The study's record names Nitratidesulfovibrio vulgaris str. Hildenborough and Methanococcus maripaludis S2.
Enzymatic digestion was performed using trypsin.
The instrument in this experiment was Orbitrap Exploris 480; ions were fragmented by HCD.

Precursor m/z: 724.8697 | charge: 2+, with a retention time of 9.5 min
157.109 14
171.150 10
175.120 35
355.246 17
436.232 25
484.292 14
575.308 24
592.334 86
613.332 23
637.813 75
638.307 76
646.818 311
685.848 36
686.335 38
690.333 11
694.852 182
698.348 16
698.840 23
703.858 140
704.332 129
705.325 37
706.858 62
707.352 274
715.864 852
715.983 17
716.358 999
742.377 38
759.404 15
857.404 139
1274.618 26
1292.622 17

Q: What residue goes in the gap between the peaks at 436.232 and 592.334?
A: The spacing comes out at 156.102. That corresponds to arginine (R), residue mass 156.101.

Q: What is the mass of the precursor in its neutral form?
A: The value is 1447.725 Da, the product of (m/z − 1.00728) and 2.

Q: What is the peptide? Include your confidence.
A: VVREEEDRFNR (0.99)

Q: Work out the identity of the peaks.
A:
| m/z | ion |
|---|---|
| 175.120 | y1+ |
| 436.232 | y3+ |
| 592.334 | y4+ |
| 355.246 | b3+ |
| 484.292 | b4+ |
| 613.332 | b5+ |
| 742.377 | b6+ |
| 857.404 | b7+ |
| 1274.618 | b10+ |
| 637.813 | b10++ |
| 157.109 | y1-H2O+ |
| 575.308 | y4-NH3+ |
| 690.333 | y5-NH3+ |
| 171.150 | a2+ |
| 715.864 | parent-H2O++ |
| 716.358 | parent-NH3++ |

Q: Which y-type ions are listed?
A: y1, y3 and y4.

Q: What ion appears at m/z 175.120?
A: The signal at m/z 175.120 corresponds to y1+, namely the last residue (R), charge 1+.